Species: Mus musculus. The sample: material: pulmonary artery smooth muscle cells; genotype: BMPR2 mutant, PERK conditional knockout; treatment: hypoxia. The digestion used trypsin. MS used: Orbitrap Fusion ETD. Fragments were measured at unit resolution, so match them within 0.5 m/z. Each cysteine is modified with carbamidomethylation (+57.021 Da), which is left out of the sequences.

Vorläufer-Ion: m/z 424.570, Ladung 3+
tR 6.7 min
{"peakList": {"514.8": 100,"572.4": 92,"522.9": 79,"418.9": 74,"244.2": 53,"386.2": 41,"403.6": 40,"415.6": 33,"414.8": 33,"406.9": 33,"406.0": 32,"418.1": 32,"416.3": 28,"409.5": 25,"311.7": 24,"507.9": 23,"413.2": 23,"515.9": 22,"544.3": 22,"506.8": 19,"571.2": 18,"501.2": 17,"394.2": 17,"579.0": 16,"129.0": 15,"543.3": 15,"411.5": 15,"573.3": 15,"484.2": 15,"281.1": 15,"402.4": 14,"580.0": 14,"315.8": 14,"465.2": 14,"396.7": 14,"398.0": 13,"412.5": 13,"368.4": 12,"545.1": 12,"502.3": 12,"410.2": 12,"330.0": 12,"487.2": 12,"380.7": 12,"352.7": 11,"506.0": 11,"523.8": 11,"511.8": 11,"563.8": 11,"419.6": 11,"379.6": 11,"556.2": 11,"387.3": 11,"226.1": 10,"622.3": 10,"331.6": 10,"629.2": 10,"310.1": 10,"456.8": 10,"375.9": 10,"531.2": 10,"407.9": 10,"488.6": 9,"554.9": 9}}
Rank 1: KVSADGAAKAEPK
Probability correct: 99%
PTMs: none
Formula: C54H94N16O19
Calculated monoisotopic mass: 1270.6881 Da
Source protein: Non-histone chromosomal protein HMG-14 (Hmgn1, P18608)
Residues: 5-17
Taxon: Mus musculus
Neutral mass: 1270.688 Da
Ion assignments:
514.8,b11^2
572.4,y5 or y12^2
522.9,y11^2
418.9,precursor-H2O^3
244.2,y2
386.2,b4 or y8^2
414.8,b9^2
501.2,b5
629.2,b7